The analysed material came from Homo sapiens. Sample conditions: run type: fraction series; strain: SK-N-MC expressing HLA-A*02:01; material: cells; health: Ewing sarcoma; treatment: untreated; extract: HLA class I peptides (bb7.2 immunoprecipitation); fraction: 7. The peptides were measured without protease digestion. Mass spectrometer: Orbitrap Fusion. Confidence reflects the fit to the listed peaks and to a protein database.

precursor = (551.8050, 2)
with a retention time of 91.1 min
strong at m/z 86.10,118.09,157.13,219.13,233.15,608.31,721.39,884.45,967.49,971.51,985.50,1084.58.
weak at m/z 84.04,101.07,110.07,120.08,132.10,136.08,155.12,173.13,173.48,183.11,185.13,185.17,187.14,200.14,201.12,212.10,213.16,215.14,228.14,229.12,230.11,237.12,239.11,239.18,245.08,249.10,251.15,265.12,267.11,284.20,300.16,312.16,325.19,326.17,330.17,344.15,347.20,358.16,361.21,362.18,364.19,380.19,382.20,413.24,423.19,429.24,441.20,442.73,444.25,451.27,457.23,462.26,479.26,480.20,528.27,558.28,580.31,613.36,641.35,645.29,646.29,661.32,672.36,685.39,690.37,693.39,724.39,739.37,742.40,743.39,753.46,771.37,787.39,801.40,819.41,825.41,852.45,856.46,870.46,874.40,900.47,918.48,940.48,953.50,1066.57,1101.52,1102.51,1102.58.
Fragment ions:
* 132.10 = y1 +L
* 233.15 = y2 +T
* 361.21 = y3 +Q
* 462.26 = y4 +T
* 690.37 = y6 +DL
* 819.41 = y7 +E
* 918.48 = y8 +V
* 185.13 = b2 +AL
* 284.20 = b3 +V
* 413.24 = b4 +E
* 528.27 = b5 +D
* 641.35 = b6 +L
* 742.40 = b7 +T
* 870.46 = b8 +Q
* 971.51 = b9 +T
* 215.14 = y2-H2O
* 444.25 = y4-H2O
* 672.36 = y6-H2O
* 801.40 = y7-H2O
* 900.47 = y8-H2O
* 724.39 = b7-H2O
* 852.45 = b8-H2O
* 953.50 = b9-H2O
* 157.13 = a2
* 613.36 = a6
* 312.16 = internal DLT-H2O
* 330.17 = internal DLT
* 344.15 = internal VED
* 358.16 = internal EDL
* 457.23 = internal LVED
* 84.04 = immonium E-H2O
* 86.10 = immonium L/I
* 101.07 = immonium Q
Peptide: ALVEDLTQTL, 0.99
Elemental formula: C48H83N11O18; Mass error: +3.3 ppm; Backbone bonds with an ion: 8 of 9; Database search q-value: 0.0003; From protein: Zinc finger and SCAN domain-containing protein 2 (ZSCAN2, Q7Z7L9); Residues the ladder does not order: A1-L2
Probably co-isolated: DLIHEIYTV/2 at m/z 551.79, with y1 118.09, y2 219.13, b2 229.12, y3 382.20, b4 479.26, b5 608.31, b6 721.39, b7 884.45, b8 985.50